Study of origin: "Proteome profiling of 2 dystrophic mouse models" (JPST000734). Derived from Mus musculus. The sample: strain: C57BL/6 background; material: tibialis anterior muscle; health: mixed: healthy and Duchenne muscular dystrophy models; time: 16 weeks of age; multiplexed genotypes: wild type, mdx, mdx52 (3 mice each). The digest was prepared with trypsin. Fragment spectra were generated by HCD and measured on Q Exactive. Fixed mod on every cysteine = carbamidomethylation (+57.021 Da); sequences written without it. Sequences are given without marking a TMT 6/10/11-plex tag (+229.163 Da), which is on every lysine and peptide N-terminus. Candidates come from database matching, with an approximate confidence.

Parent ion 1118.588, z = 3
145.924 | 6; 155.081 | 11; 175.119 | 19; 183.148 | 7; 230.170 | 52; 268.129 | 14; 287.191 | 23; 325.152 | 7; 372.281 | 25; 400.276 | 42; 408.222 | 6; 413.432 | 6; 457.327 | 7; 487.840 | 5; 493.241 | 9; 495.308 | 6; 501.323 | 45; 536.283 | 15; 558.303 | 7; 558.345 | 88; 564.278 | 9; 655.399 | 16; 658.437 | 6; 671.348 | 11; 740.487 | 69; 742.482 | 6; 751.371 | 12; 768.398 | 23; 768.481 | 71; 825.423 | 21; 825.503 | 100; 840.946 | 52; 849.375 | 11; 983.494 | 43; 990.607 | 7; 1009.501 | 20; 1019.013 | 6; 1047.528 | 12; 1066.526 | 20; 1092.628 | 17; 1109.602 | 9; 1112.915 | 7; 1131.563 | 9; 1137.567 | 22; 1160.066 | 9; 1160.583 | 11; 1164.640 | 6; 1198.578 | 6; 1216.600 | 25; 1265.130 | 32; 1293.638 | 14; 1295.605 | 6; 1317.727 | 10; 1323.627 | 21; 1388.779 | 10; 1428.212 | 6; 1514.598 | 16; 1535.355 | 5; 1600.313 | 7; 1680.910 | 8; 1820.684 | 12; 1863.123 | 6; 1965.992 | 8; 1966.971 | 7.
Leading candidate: GLTGPIGPP(ox)GPAGAP(ox)GDKGEAGPSGPP(ox)GPTGAR
Confidence in the match: 70%
Next best: none found
Observed mass: 3352.742 Da
Peak identities: b7 825.503; b4 558.345; b6 768.481; a6 740.487; y16²⁺ 840.946; cleaved tag 230.170; b3 501.323; y19²⁺ 983.494; b2 400.276; a2 372.281; y25²⁺ 1216.600; b1 287.191; y8 768.398; y13 1137.567; y15 1323.627; y9 825.423; y12 1066.526; y11 1009.501; y1 175.119; b10 1092.628; b5 655.399; int GPP(ox) 268.129; y21²⁺ 1047.528; y8-NH3 751.371; y7 671.348; int GP 155.081; y24²⁺ M+1 1160.583; b14 1388.779; b13 1317.727; y24²⁺ 1160.066; y23²⁺ 1131.563; int PP(ox)GPAG 493.241; y19 1965.992; int GPP(ox)G 325.152; y6 558.303; p-NH3³⁺ 1112.915; y19 M+1 1966.971; y20²⁺ 1019.013